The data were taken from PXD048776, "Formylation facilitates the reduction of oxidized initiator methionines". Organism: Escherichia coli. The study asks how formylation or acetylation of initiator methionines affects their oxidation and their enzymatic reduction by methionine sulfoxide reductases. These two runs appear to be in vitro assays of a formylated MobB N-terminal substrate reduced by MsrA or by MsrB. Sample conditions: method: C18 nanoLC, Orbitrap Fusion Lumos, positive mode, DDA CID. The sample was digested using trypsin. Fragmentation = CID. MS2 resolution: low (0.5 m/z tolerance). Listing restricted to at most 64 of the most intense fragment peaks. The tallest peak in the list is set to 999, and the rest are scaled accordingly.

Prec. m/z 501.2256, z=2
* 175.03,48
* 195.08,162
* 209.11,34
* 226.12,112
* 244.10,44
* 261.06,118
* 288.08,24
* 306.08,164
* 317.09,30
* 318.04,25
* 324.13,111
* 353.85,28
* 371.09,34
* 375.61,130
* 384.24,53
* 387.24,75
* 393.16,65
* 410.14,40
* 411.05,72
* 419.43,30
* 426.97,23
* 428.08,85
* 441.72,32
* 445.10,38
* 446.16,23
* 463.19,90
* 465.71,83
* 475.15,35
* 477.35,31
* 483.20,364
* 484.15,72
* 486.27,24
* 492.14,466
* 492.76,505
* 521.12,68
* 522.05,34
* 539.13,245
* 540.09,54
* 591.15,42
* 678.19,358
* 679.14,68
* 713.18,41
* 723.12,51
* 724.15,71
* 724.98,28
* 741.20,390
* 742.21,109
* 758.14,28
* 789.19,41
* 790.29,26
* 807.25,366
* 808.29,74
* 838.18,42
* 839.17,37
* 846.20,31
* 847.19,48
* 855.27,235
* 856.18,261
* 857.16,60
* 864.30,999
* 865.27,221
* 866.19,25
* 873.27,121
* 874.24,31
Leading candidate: HGESQW(ox)NK
Confidence: 0.90
Other candidates: nothing close
Elemental formula: C42H60N14O15
Calculated mass: 1000.4363 Da
Mass error: +0.4 ppm
Share of listed intensity explained: 66%
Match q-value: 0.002
Taxon: Escherichia coli
Neutral mass: 1000.437 Da
Matched peaks: b2 = 195.08; y2-NH3 = 244.10; y2 = 261.06; b3-H2O = 306.08; b3 = 324.13; b4-H2O = 393.16; b4 = 411.05; b7(2+) = 428.08; y3-H2O = 445.10; y3 = 463.19; p-H2O(2+) = 492.14; b5-H2O = 521.12; b5 = 539.13; b5 iso1 = 540.09; y4 = 591.15; y5 = 678.19; y5 iso1 = 679.14; a6 = 713.18; b6-H2O = 723.12; b6-NH3 = 724.15; b6-NH3 iso1 = 724.98; b6 = 741.20; b6 iso1 = 742.21; y6-H2O = 789.19; y6 = 807.25; y6 iso1 = 808.29; b7-NH3 = 838.18; y7-H2O = 846.20; b7 = 855.27; y7 = 864.30; y7 iso1 = 865.27